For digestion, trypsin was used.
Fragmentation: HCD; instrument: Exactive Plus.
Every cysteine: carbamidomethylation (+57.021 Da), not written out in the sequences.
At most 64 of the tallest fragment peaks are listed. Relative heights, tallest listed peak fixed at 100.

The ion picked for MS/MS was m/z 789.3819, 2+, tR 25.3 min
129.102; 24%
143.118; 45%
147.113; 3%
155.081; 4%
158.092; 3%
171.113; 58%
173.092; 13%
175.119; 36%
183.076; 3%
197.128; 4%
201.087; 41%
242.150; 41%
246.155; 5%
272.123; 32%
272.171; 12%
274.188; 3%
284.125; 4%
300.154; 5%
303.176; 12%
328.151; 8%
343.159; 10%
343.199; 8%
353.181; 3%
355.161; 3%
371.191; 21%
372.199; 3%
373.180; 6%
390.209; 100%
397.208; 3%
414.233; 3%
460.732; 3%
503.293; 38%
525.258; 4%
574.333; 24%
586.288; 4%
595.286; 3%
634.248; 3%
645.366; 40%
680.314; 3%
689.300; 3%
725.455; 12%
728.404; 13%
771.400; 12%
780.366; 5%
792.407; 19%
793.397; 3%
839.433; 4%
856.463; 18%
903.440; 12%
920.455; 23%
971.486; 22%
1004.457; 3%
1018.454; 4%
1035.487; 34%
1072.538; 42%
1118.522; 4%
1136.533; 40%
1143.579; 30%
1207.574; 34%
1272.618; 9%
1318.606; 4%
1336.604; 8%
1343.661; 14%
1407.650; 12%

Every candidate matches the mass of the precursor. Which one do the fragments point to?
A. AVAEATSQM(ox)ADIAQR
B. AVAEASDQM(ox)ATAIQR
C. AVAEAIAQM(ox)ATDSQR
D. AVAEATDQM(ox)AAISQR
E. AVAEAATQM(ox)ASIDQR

The answer is D.

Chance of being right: 99%
Identified fragments: 175.119: y1 | 303.176: y2 | 390.209: y3 | 503.293: y4 | 574.333: y5 | 645.366: y6 | 792.407: y7 | 920.455: y8 | 460.732: y8^2+ | 1035.487: y9 | 1136.533: y10 | 1207.574: y11 | 1336.604: y12 | 1407.650: y13 | 171.113: b2 | 242.150: b3 | 371.191: b4 | 158.092: y1-NH3 | 372.199: y3-H2O | 373.180: y3-NH3 | 728.404: y7-CH4SO | 856.463: y8-CH4SO | 903.440: y8-NH3 | 971.486: y9-CH4SO | 1018.454: y9-NH3 | 1072.538: y10-CH4SO | 1118.522: y10-H2O | 1143.579: y11-CH4SO | 595.286: y11-H2O^2+ | 1272.618: y12-CH4SO | 1318.606: y12-H2O | 1343.661: y13-CH4SO | 353.181: b4-H2O | 143.118: a2 | 343.199: a4 | 155.081: internal AT-H2O | 173.092: internal AT | 183.076: internal AE-H2O | 201.087: internal AE | 272.123: internal AEA | 300.154: internal VAE